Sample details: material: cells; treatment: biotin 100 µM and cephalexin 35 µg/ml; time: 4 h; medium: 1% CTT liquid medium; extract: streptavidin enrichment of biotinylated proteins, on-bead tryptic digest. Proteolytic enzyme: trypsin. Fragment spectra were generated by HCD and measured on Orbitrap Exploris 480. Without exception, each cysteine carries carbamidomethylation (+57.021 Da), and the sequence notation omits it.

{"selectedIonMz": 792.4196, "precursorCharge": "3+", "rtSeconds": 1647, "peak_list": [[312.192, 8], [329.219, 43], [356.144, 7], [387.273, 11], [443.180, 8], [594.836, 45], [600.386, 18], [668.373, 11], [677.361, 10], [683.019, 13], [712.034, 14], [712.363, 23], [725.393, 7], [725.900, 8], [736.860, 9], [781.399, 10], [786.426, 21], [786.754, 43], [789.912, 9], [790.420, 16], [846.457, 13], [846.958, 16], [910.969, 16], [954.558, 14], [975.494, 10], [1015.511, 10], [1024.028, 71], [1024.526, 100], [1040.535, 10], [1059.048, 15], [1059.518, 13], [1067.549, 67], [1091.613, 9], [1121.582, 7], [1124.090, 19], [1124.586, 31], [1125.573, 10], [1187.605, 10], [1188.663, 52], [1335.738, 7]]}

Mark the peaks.
387.27 is y3, 600.39 is y5, 954.56 is y6, 1091.61 is y7, 1188.66 is y8, 594.84 is y8^2+, 1335.74 is y9, 668.37 is y9^2+, 725.39 is y10^2+, 789.91 is y11^2+, 846.46 is y12^2+, 910.97 is y13^2+, 975.49 is y14^2+, 1024.03 is y15^2+, 683.02 is y15^3+, 1067.55 is y16^2+, 712.03 is y16^3+, 1124.09 is y17^2+, 329.22 is b3, 1040.54 is b9, 1187.61 is b10, 781.40 is y11-17^2+, 1015.51 is y15-17^2+, 1059.05 is y16-17^2+, 312.19 is b3-17, 786.43 is prec-18^3+, 786.75 is prec-17^3+, 356.14 is int PEE, 443.18 is int SPEE, 712.36 is y16^3+ M+1, 725.90 is y10^2+ M+1, 790.42 is y11^2+ M+1, 846.96 is y12^2+ M+1, 1024.53 is y15^2+ M+1, 1124.59 is y17^2+ M+1

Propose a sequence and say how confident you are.
* KLSPEEIENFPHK(bio)NVIVR 90%